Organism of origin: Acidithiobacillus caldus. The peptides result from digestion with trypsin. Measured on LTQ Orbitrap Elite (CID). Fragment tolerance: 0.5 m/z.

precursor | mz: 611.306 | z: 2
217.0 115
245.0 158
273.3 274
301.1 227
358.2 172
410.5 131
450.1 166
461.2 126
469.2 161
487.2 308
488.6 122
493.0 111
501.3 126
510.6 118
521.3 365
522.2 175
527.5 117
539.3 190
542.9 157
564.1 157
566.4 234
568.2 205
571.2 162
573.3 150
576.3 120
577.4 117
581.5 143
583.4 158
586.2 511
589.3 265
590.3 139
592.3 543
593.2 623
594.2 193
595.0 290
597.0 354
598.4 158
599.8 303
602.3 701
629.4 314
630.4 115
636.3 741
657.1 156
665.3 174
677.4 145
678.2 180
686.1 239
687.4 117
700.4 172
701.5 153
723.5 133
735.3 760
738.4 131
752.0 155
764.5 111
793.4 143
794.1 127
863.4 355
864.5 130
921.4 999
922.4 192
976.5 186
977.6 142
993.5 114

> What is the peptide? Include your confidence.
SGGVWVDAFQR, 99%

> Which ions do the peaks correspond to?
m/z 301.1: b4+
m/z 450.1: y3+
m/z 461.2: y7++
m/z 469.2: b5-H2O+
m/z 487.2: b5+
m/z 521.3: y4+
m/z 539.3: y9++
m/z 586.2: b6+
m/z 602.3: precursor-H2O++
m/z 636.3: y5+
m/z 735.3: y6+
m/z 921.4: y7+
m/z 922.4: y7+ M+1

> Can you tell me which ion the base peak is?
That peak, m/z 921.4, is y7+: the last 7 residues (WVDAFQR), charge 1+.

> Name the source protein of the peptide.
Pyridine nucleotide-disulfide oxidoreductase (BAE30_14305, A0A1E7YSF5), residues 261 to 271 (shared; other genes: 1).